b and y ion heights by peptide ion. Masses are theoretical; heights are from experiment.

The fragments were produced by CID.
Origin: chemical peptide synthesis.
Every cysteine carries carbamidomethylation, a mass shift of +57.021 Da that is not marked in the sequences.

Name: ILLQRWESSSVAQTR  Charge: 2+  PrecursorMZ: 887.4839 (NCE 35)
276.167 23 y2
340.259 20 b3
404.225 45 y3
418.217 1 y8^2
468.318 18 b4
470.274 4 b7^2
475.262 144 y4
482.738 5 y9^2
513.790 9 b8^2
557.306 22 b9^2
574.331 78 y5
575.778 13 y10^2
600.822 21 b10^2
624.419 221 b5
650.356 13 b11^2
653.829 78 y11^2
661.363 125 y6
685.875 18 b12^2
717.858 111 y12^2
748.395 184 y7
749.904 35 b13^2
774.400 98 y13^2
800.428 47 b14^2
810.498 86 b6
830.942 70 y14^2
835.427 999 y8
939.541 676 b7
964.469 335 y9
1026.573 75 b8
1113.605 87 b9
1150.549 802 y10
1200.637 143 b10
1299.706 295 b11
1306.650 5 y11
1370.743 321 b12
1434.708 10 y12
1498.801 149 b13
1599.849 112 b14

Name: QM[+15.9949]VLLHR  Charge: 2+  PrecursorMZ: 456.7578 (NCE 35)
175.119 335 y1
276.101 192 b2
312.178 641 y2
319.211 25 y5^2
375.170 185 b3
392.729 283 y6^2
488.254 127 b4
538.346 957 y4
601.338 112 b5
637.414 631 y5
738.397 96 b6
784.450 999 y6

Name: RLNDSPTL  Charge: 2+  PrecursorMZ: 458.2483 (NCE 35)
132.102 80 y1
233.150 33 y2
250.135 1 b4^2
270.192 19 b2
293.651 13 b5^2
330.202 789 y3
342.177 97 b6^2
384.235 114 b3
392.701 730 b7^2
417.234 148 y4
499.262 175 b4
532.261 22 y5
586.294 926 b5
646.304 18 y6
683.347 46 b6
784.395 999 b7

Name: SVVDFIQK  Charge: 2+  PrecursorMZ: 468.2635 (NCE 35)
147.113 12 y1
187.108 265 b2
268.166 1 y4^2
275.171 12 y2
286.176 56 b3
375.213 73 y6^2
388.255 13 y3
401.203 12 b4
424.747 6 y7^2
535.324 23 y4
548.271 10 b5
650.351 173 y5
661.356 13 b6
749.419 999 y6
789.414 37 b7
848.488 1 y7

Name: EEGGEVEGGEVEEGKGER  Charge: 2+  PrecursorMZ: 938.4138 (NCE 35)
304.162 14 y2
316.114 13 b3
361.183 214 y3
373.135 30 b4
489.278 51 y4
502.178 70 b5
545.262 11 y10^2
546.299 458 y5
601.246 95 b6
638.294 29 y12^2
675.342 400 y6
687.828 243 y13^2
730.289 107 b7
752.350 43 y14^2
758.326 7 b15^2
780.860 107 y15^2
787.310 61 b8
804.385 355 y7
809.371 920 y16^2
844.332 20 b9
851.358 9 b17^2
873.892 315 y17^2
903.453 391 y8
973.375 75 b10
1032.496 95 y9
1072.443 97 b11
1089.517 194 y10
1146.539 999 y11
1201.485 88 b12
1275.581 584 y12
1330.528 61 b13
1374.650 212 y13
1387.550 9 b14
1503.692 11 y14
1515.645 55 b15
1560.714 15 y15
1572.666 2 b16
1617.735 16 y16
1701.709 61 b17

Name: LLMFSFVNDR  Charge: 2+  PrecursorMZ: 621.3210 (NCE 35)
175.119 4 y1
227.175 319 b2
290.146 35 y2
325.666 1 y5^2
358.216 203 b3
369.182 4 y6^2
404.189 275 y3
442.717 6 y7^2
503.257 339 y4
505.284 166 b4
564.779 71 y9^2
592.316 123 b5
650.326 434 y5
737.358 893 y6
739.385 145 b6
838.453 119 b7
884.426 846 y7
952.496 23 b8
1015.467 999 y8
1067.523 24 b9
1128.551 28 y9

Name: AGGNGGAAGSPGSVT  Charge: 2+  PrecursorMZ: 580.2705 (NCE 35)
186.087 7 b3
219.134 66 y2
300.130 50 b4
306.166 11 y3
357.152 17 b5
363.187 8 y4
414.173 17 b6
460.240 999 y5
485.210 272 b7
547.272 355 y6
556.247 448 b8
604.294 440 y7
613.269 184 b9
675.331 383 y8
700.301 600 b10
746.368 61 y9
797.354 16 b11
803.389 24 y10
854.375 63 b12
860.411 62 y11
941.407 265 b13
974.454 10 y12
1031.475 5 y13
1040.476 278 b14
1088.497 1 y14